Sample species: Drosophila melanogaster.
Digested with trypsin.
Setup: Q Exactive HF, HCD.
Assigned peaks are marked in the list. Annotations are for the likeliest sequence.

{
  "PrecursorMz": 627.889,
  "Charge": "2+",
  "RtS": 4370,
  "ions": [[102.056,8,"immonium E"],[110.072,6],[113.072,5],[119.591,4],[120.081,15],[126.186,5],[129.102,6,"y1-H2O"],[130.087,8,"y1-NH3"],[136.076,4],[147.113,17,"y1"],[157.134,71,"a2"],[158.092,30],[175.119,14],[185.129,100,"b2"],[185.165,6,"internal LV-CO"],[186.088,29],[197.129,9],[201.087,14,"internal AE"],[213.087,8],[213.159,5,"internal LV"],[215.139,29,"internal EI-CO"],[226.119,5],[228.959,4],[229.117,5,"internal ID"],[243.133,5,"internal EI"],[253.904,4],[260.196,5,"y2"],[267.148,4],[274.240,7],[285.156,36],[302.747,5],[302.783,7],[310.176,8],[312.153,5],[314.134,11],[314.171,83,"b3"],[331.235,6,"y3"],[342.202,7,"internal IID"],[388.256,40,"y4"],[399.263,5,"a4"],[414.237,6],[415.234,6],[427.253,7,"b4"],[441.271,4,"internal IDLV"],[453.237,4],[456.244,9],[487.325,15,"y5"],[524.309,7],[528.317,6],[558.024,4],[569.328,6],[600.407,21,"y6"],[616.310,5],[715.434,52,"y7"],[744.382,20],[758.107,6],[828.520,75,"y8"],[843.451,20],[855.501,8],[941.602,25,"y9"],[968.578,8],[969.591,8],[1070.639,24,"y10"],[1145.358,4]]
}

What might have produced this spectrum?
#1 LAEIIDLVGAIK (99%)

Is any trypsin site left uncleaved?
It has none.